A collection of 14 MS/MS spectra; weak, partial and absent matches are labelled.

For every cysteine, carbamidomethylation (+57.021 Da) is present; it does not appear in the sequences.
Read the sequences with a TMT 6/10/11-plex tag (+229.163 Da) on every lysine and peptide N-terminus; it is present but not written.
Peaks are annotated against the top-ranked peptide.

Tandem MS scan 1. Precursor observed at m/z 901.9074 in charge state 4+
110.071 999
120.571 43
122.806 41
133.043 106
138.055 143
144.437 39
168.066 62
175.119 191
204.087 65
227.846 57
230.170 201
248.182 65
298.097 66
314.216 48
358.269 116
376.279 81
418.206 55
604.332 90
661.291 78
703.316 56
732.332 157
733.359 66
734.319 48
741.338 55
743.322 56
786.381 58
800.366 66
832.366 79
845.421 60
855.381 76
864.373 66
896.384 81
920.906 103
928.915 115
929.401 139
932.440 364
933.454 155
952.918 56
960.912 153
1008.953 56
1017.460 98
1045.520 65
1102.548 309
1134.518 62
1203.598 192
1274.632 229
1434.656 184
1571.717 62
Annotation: imm. H = 110.071; imm. C(cam) = 133.043; y1 = 175.119; tag ion = 230.170; HC internal = 298.097; y3 = 418.206; b3 = 604.332; y5 = 661.291; y6 = 732.332; y7 = 845.421; b12^2 = 896.384; y8 = 932.440; b13^2 = 960.912; b14-17^2 = 1008.953; b14^2 = 1017.460; y9 = 1045.520; y10 = 1102.548; y11 = 1203.598; y12 = 1274.632; y13 = 1434.656; y14 = 1571.717
Interpretation: M(ox)VQEQCCH(ox)SQLEELHCATGISLANEQDR (confidence 0.65); something else (confidence 0.35)

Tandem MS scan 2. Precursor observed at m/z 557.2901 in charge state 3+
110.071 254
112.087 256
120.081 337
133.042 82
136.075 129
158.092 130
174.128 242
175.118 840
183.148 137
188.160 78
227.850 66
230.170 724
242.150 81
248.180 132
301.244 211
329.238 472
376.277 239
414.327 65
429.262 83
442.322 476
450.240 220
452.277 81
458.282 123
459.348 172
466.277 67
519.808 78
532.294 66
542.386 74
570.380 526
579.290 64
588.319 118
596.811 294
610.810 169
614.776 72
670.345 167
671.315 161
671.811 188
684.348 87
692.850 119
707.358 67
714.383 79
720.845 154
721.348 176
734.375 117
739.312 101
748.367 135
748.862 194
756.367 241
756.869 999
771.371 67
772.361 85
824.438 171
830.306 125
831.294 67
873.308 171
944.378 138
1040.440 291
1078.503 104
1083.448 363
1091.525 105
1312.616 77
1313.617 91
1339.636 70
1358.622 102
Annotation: imm. R-17 = 112.087; imm. F = 120.081; imm. C(cam) = 133.042; y1-17 = 158.092; y1 = 175.118; tag ion = 230.170; a1 = 301.244; b1 = 329.238; a2 = 414.327; b2 = 442.322; a3 = 542.386; b3 = 570.380; y4 = 579.290; y9^2 = 614.776; y10^2 = 671.315; y10^2+i = 671.811; y5 = 739.312; y6-17 = 873.308; y8-17 = 1083.448
Interpretation: VIQPIECEFQR + a sodium ion in place of a proton (+21.982 Da) (site open) (confidence 0.90)
Source protein: Follistatin-related protein 5 (FSTL5, Q8N475)

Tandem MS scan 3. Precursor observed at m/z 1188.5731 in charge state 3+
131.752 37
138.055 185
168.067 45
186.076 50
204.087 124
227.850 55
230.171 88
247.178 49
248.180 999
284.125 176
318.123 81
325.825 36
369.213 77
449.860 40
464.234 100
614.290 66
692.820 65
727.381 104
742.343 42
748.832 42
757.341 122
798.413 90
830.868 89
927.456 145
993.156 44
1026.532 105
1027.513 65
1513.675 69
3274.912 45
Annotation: tag ion = 230.171; PAD internal = 284.125; PSLA internal = 369.213; b6^2 = 464.234; b3 = 614.290; b10^2 = 692.820; b4 = 727.381; b11-17^2 = 748.832; b11^2 = 757.341; b5 = 798.413; b12^2 = 830.868; b6 = 927.456; b7 = 1026.532; b11 = 1513.675
Interpretation: SHCIAEVENDEM(ox)PADLPSLAADFVESKD (confidence 0.70); SHCIAEVENDEMPADLP(ox)SLAADFVESKD (confidence 0.10); SHCIAEVENDEMP(ox)ADLPSLAADFVESKD (confidence 0.10)
Positional isomers that this scan does not fully resolve.
Source protein: Albumin (ALB, P02768)

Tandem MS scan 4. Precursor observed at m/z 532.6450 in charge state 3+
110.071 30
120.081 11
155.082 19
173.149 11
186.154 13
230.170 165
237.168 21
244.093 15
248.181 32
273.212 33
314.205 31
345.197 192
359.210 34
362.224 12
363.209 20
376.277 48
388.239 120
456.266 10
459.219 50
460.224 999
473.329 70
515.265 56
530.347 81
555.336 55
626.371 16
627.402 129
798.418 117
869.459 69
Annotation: tag ion = 230.170; y2^2 = 237.168; AGD internal = 244.093; y4^2 = 314.205; b1 = 359.210; y1 = 376.277; b2 = 456.266; y2 = 473.329; y3 = 530.347; b3 = 555.336; b4 = 626.371; y4 = 627.402; b6 = 798.418; b7 = 869.459
Interpretation: EPVAGDAVPGPK picked at isotope +1 (confidence 0.99)
Cleavages seen: 10 of 11
Source protein: Neurosecretory protein VGF (VGF, O15240)

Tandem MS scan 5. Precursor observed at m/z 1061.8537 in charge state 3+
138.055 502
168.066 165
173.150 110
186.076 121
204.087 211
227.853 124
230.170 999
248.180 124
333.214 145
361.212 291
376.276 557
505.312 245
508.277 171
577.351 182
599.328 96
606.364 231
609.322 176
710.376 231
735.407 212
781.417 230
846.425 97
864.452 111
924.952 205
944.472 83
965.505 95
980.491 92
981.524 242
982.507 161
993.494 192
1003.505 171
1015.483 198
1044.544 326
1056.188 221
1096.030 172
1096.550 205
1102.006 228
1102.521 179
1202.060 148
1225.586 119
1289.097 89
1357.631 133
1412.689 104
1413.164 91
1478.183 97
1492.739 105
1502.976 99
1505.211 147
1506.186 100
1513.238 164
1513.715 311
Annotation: tag ion = 230.170; a1 = 333.214; b1 = 361.212; y1 = 376.276; b2 = 508.277; y3 = 577.351; b3 = 609.322; b4 = 710.376; b5 = 781.417; y11^2 = 924.952; y6 = 981.524; b7 = 993.494; p-17^3 = 1056.188; y14^2 = 1096.030; y7 = 1096.550; b15^2 = 1102.006; y16^2 = 1202.060; y8 = 1225.586
Interpretation: MFTTAPDQVDKEDEDFQESNK and a sodium ion in place of a proton (+21.982 Da), position not fixed by the fragments (confidence 0.90)
Source protein: Ceruloplasmin (CP, P00450)

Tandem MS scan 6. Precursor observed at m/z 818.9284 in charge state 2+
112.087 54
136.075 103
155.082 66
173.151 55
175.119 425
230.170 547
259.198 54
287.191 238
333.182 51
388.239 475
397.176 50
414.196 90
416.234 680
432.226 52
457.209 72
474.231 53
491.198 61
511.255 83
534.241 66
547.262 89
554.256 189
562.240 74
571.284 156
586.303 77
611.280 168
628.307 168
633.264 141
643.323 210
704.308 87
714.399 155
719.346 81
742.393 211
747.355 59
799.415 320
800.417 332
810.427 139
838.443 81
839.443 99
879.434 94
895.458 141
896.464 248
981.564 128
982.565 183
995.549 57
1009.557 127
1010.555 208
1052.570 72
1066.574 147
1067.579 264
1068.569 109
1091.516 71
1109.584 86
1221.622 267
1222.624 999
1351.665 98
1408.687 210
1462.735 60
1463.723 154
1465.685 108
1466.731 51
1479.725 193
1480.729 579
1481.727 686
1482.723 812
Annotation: imm. R-17 = 112.087; y1 = 175.119; tag ion = 230.170; a1 = 259.198; b1 = 287.191; a2 = 388.239; b2 = 416.234; y4-17 = 457.209; y4 = 474.231; y5-17 = 554.256; y5 = 571.284; b4 = 586.303; y6-17 = 611.280; y6 = 628.307; b5 = 643.323; a6 = 714.399; b6 = 742.393; b7 = 799.415; b7+i = 800.417; y8 = 838.443; y9 = 895.458; b8 = 896.464; b9 = 1009.557; b10 = 1066.574; y13 = 1221.622; b14 = 1462.735
Interpretation: GEP(ox)GGVGPIGPP(ox)GER (confidence 0.75); something else (confidence 0.25)

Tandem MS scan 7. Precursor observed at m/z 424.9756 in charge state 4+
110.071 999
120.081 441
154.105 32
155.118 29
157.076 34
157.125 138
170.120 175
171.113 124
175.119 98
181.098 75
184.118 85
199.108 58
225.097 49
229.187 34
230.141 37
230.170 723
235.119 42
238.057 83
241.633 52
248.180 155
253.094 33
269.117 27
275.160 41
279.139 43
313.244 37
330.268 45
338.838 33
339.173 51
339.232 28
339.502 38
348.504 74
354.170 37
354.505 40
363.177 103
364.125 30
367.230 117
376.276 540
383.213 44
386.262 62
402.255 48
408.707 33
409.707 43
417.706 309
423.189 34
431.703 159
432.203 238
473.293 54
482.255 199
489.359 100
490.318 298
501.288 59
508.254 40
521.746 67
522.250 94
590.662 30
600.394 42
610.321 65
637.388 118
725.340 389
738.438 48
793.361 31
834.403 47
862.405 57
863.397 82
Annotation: imm. H = 110.071; imm. F = 120.081; PT-28 internal = 171.113; PT-18 internal = 181.098; b1^2 = 184.118; PT internal = 199.108; DH-28 internal = 225.097; tag ion = 230.170; HP internal = 235.119; b2^2 = 241.633; DH internal = 253.094; a1 = 339.232; b7^3 = 354.170; b7^3+i = 354.505; b4^2 = 363.177; b1 = 367.230; y1 = 376.276; b5-17^2 = 423.189; b5^2 = 431.703; y2-17 = 473.293; b2 = 482.255; y2 = 490.318; b7-18^2 = 521.746; b7-17^2 = 522.250; b3 = 610.321; y3 = 637.388; b4 = 725.340; y4 = 738.438; a5 = 834.403; b5 = 862.405
Interpretation: HDQDHPTFNK (confidence 0.99)
Cleavages seen: 9 of 9
Source protein: Alpha-1-antitrypsin (SERPINA1, P01009)

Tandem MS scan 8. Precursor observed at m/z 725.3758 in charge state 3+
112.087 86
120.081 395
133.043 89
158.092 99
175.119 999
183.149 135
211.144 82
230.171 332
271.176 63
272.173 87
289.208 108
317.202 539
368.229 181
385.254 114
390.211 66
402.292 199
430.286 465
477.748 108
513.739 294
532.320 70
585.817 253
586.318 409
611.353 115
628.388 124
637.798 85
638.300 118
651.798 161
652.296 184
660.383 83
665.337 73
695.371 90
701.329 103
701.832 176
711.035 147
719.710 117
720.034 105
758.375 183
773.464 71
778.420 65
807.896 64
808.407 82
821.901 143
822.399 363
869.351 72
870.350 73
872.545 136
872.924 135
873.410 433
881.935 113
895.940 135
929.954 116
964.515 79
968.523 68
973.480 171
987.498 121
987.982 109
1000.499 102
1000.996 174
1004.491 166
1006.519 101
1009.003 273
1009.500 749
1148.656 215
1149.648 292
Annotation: imm. R-17 = 112.087; imm. F = 120.081; imm. C(cam) = 133.043; y1-17 = 158.092; y1 = 175.119; tag ion = 230.171; y2-17 = 271.176; a1 = 289.208; b1 = 317.202; y3-17 = 368.229; y3 = 385.254; a2 = 402.292; b2 = 430.286; y4 = 532.320; b4 = 628.388; y5 = 660.383; p-17^3 = 719.710; y6 = 773.464; y7 = 872.545; y14^2 = 872.924; y9 = 1148.656
Interpretation: SIPTCTDFEVIQFPLR and a sodium ion in place of a proton (+21.982 Da), position not fixed by the fragments (confidence 0.90)
Source protein: SPARC-like protein 1 (SPARCL1, Q14515)

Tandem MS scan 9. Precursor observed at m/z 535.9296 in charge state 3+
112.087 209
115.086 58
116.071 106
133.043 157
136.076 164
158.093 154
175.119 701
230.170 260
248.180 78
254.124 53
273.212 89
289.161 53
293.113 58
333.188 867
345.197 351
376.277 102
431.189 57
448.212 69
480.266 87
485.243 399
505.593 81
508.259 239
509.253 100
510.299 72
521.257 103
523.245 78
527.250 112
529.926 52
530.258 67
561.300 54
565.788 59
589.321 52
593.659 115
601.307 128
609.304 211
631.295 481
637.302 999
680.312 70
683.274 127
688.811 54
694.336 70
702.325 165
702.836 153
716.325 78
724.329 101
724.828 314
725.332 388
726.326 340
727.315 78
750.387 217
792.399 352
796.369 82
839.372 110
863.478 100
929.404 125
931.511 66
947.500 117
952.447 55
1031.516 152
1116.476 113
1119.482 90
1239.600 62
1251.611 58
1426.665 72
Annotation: imm. R-17 = 112.087; imm. C(cam) = 133.043; imm. Y = 136.076; y1-17 = 158.093; y1 = 175.119; tag ion = 230.170; YE internal = 293.113; y3 = 333.188; b1 = 345.197; a2 = 480.266; y8^2 = 485.243; b2 = 508.259; p-18^3 = 529.926; p-17^3 = 530.258; a3 = 609.304; y10^2 = 631.295; b3 = 637.302; b4 = 750.387; y7-17 = 839.372; b5 = 863.478; y8-17 = 952.447
Interpretation: DYELLCLDGTR with a sodium ion in place of a proton (+21.982 Da) (unlocalised) (confidence 0.90)
Source protein: Serotransferrin (TF, P02787)

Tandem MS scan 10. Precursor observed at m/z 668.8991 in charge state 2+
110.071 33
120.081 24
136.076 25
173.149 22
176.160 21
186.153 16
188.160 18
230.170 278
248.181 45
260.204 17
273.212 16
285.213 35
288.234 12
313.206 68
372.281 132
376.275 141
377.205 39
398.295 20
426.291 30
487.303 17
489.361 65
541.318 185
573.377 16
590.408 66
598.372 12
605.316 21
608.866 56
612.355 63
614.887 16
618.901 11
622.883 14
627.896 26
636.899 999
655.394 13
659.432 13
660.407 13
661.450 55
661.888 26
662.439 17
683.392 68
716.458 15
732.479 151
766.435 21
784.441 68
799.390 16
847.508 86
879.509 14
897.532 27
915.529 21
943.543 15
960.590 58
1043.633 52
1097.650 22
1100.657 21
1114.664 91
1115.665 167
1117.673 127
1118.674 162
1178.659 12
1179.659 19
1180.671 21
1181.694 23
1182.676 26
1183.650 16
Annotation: tag ion = 230.170; y1 = 376.275; b1 = 377.205; b2-64 = 426.291; y2 = 489.361; b3-64 = 541.318; y3-17 = 573.377; y3 = 590.408; b3 = 605.316; b4-64 = 612.355; p-64^2 = 636.899; y4 = 661.450; b5-64 = 683.392; y5 = 732.479; b6-64 = 784.441; y6 = 847.508; y7 = 960.590
Interpretation: M(ox)IDAATLK (confidence 0.99)
Cleavages seen: 7 of 7

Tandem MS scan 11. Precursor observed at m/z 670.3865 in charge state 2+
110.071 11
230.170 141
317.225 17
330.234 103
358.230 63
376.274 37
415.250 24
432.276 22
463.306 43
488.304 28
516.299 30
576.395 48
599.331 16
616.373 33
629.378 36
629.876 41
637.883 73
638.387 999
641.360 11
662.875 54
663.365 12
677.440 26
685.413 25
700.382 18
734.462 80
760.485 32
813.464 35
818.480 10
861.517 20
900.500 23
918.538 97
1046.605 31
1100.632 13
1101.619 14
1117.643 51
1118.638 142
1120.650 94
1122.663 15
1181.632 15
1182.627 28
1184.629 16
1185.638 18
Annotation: tag ion = 230.170; a1 = 330.234; b1 = 358.230; y1 = 376.274; b2 = 415.250; y2 = 463.306; a3 = 488.304; b3 = 516.299; y3 = 576.395; b4-64 = 599.331; p-64^2 = 638.387; y4 = 677.440; b5-64 = 700.382; b6-64 = 813.464; b7-64 = 900.500
Interpretation: QGTM(ox)TLSK (confidence 0.95)
Cleavages seen: 7 of 7
Source protein: Cystatin-C (CST3, P01034)

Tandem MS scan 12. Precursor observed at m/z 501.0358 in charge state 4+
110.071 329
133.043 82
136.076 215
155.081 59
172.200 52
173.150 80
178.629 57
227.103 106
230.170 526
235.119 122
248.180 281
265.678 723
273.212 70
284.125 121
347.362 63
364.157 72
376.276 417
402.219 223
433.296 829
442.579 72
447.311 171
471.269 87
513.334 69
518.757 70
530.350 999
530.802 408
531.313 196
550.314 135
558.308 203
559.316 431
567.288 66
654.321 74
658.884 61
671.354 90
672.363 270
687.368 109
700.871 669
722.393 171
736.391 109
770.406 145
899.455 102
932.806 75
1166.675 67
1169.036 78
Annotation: no assignments
Interpretation: not identified

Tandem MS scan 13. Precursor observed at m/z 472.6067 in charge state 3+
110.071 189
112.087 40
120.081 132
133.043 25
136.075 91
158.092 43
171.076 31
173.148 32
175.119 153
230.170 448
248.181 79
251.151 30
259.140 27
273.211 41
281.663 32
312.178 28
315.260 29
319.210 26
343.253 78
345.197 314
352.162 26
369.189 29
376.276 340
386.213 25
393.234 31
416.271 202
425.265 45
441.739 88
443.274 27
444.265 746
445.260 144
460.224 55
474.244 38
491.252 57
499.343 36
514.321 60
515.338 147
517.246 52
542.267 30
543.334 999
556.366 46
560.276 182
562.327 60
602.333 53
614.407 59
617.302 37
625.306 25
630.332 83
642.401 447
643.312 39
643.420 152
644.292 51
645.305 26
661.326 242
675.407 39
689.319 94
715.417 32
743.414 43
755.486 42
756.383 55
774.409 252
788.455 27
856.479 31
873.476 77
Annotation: imm. R-17 = 112.087; y1-17 = 158.092; TS(-h2o) internal = 171.076; y1 = 175.119; tag ion = 230.170; y2-17 = 259.140; b1 = 345.197; y3-18 = 386.213; a2 = 416.271; b2 = 444.265; y4 = 491.252; a3 = 515.338; y5-18 = 542.267; b3 = 543.334; y5 = 560.276; a4 = 614.407; b4 = 642.401; y6-18 = 643.312; y6 = 661.326; b5 = 755.486; y7 = 774.409; y8 = 873.476
Interpretation: DVVVLTS(-h2o)SQTR (confidence 0.70); DVVVLTSSQT(-h2o)R (confidence 0.15); something else (confidence 0.15)
Positional isomers that this scan does not fully resolve.

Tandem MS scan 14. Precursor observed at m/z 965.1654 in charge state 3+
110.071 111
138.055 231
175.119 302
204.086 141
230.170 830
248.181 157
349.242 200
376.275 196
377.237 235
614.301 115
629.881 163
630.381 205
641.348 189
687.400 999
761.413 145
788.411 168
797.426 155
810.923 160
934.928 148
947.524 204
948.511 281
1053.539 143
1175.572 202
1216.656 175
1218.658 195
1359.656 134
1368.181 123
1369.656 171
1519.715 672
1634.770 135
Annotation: y1 = 175.119; tag ion = 230.170; a1 = 349.242; b1 = 377.237; b6^2 = 629.881; b6^2+i = 630.381; b3 = 641.348; b7^2 = 687.400; y7 = 761.413; b4 = 788.411; b9^2 = 810.923; y11 = 1175.572; y14 = 1519.715
Interpretation: FYTFLKN(deam)SCPPTSELLGTSDR picked at isotope +1 (confidence 0.85); something else (confidence 0.15)
Cleavages seen: 9 of 20
Source protein: Glutathione peroxidase 3 (GPX3, P22352)

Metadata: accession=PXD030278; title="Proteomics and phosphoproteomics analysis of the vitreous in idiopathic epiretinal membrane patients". This one is from Homo sapiens. Vitreous lysed with protease and phosphatase inhibitors, acetone-precipitated, trypsin-digested, TMT-labelled, high-pH RP fractionated into 9 fractions, IMAC phosphopeptide enrichment; nanoLC-MS/MS on Orbitrap Exploris 480 with FAIMS, DDA HCD. Sample conditions: material: vitreous humor. Protease: trypsin. Note that the data were acquired on Orbitrap Exploris 480 with HCD fragmentation.